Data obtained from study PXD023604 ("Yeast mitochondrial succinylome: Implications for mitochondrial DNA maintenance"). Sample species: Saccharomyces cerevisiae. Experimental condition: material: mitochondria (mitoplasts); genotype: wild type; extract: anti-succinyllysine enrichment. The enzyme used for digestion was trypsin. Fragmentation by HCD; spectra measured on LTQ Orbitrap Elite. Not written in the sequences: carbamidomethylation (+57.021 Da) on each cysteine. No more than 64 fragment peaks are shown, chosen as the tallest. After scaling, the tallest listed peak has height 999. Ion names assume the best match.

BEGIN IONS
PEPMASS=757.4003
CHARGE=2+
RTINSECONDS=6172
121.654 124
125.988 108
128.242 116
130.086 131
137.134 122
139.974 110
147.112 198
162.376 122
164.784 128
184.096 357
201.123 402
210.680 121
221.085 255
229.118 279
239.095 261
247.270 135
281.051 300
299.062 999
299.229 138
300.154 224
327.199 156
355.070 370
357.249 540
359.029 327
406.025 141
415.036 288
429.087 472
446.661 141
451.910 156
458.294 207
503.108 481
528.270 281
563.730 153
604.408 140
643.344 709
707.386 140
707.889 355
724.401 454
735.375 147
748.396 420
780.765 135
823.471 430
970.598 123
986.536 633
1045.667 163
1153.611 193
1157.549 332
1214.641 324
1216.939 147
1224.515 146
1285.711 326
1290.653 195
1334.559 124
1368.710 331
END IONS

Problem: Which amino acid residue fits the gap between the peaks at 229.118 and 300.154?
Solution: Difference 71.036, in line with alanine (A) (residue mass 71.037).

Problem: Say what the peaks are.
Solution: 147.112 y1 +K, 357.249 y3 +PL, 458.294 y4 +T, 724.401 y6 +HE, 823.471 y7 +V, 986.536 y8 +Y, 1214.641 y9 +K(succ), 643.344 y10^2 +A, 229.118 b2 +DI, 300.154 b3 +A, 528.270 b4 +K(succ), 1157.549 b9, 130.086 y1-NH3, 707.386 y6-NH3, 201.123 a2, 748.396 parent-H2O^2

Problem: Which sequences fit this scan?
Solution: DIAK(succ)YVHETPLK
Probability correct: 0.99